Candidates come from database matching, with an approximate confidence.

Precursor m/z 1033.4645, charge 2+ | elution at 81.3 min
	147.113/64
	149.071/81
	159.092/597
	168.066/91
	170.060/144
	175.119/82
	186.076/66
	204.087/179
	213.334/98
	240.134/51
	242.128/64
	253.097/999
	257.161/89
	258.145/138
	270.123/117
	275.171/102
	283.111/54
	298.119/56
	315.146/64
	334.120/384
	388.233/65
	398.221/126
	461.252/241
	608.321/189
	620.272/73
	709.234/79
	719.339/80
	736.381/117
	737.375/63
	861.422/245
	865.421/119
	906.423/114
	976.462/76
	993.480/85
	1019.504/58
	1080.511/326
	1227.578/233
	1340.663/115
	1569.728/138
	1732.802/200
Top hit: WM[Oxidation]YGGDLFSQEQFWQK - 0.99
Modifications: oxidation on M2 | Precursor error: +5.1 ppm | Matched intensity: 54% | Observed mass: 2064.914 Da | Order taken from the database: W1-M2, G4-D6
Ion assignments: 147.113 [y1+], 159.092 [immonium W], 257.161 [y2-H2O+], 258.145 [y2-NH3+], 270.123 [b2-CH4SO+], 275.171 [y2+], 315.146 [int WQ], 334.120 [b2+], 461.252 [y3+], 608.321 [y4+], 736.381 [y5+], 865.421 [y6+], 976.462 [y7-NH3+], 993.480 [y7+], 1080.511 [y8+], 1227.578 [y9+], 1340.663 [y10+], 1569.728 [y13+], 1732.802 [y14+]

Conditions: Taxonomy: Dreissena polymorpha. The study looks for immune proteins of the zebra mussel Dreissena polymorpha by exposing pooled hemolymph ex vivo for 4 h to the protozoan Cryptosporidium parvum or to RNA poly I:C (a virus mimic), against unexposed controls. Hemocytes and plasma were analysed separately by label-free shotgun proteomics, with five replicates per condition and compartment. Protein cleavage by trypsin. Spectra from Q Exactive HF.